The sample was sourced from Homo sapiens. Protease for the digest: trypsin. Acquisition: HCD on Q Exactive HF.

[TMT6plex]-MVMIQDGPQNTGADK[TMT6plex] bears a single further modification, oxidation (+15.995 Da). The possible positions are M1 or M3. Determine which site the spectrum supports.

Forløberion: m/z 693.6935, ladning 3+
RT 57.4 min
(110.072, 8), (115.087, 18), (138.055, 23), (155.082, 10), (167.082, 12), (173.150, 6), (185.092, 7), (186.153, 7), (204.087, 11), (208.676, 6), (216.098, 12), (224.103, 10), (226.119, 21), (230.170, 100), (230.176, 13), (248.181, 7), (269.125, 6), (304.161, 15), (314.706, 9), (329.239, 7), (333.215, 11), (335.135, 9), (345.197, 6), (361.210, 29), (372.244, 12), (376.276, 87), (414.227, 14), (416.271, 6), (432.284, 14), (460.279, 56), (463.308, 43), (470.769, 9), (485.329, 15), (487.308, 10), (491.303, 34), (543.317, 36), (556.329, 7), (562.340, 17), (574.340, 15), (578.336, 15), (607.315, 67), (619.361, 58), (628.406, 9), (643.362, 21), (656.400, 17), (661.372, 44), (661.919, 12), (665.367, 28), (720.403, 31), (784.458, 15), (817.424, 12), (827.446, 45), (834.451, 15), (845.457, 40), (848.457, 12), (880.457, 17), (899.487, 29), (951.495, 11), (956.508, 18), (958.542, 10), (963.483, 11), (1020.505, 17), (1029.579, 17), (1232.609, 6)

The modification must be on M3, not on M1, to fit b1 at 361.210 and b2 at 460.279. Modification site M3, peptide [TMT6plex]-MVM[Oxidation]IQDGPQNTGADK[TMT6plex].

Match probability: 0.99
Fragment annotation:
y1 376.276
y2 491.303
y3 562.340
y4 619.361
y6 834.451
b1 361.210
b2 460.279
b3 607.315
b4 720.403
b5 848.457
b6 963.483
b7 1020.505
y6-NH3 817.424
b3-CH4SO 543.317
b4-CH4SO 656.400
b5-CH4SO 784.458
b6-CH4SO 899.487
b7-CH4SO 956.508
a1 333.215
a2 432.284
cleaved tag 230.170